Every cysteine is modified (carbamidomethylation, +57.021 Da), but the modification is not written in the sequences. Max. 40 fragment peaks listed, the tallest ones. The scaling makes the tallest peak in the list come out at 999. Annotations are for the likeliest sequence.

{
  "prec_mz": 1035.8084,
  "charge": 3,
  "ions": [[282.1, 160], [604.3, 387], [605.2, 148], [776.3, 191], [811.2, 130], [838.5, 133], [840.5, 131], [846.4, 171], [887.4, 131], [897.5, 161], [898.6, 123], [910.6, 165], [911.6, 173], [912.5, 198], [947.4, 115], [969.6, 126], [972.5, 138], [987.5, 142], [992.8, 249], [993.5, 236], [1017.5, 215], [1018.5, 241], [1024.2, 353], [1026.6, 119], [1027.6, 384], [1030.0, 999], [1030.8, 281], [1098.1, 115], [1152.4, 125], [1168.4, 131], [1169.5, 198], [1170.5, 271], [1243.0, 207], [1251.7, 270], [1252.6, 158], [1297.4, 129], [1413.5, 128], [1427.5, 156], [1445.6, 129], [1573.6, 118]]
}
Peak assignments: -
Call: none found
Measured neutral mass: 3104.403 Da

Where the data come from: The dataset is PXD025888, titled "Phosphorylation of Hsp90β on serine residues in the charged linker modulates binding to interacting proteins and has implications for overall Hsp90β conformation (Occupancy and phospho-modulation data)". The sample was taken from Homo sapiens. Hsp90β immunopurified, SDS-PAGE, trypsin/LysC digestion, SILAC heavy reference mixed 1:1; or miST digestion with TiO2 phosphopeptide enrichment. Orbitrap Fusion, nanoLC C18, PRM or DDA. Acquisition was done on Orbitrap Fusion. Expect fragment mass errors of up to 0.5 m/z.